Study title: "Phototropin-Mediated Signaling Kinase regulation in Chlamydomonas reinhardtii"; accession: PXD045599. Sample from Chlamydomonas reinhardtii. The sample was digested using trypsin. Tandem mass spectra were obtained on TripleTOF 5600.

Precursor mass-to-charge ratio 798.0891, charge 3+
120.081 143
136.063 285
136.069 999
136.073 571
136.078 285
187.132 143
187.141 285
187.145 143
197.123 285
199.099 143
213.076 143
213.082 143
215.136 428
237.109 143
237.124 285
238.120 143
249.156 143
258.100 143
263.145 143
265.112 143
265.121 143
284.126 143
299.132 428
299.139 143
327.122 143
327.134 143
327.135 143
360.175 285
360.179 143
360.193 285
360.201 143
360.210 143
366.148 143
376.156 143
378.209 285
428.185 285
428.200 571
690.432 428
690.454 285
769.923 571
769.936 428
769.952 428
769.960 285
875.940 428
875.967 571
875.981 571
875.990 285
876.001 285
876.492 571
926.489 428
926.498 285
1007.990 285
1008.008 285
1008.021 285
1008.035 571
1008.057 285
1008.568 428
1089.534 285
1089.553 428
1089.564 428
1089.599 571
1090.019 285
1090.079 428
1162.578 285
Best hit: LTYYTPDYVVRDTDILAAFR
P(correct): 0.90
Modified residues: none
Elemental formula: C111H166N26O33
Calculated mass: 2391.2111 Da
Matched intensity: 21%
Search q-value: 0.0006
Precursor neutral mass: 2391.245 Da
Order taken from the database: L1-T2, P6-D7, Y8-D14, I15-R20
Fragment matches:
690.432,y(6)
769.923,y(13)++
875.967,y(15)++
926.489,y(16)++
1008.021,y(17)++
1089.553,y(18)++
378.209,b(3)
360.193,b(3)-H2O
187.145,a(2)
428.185,internal TYY
120.081,imm. F
136.078,imm. Y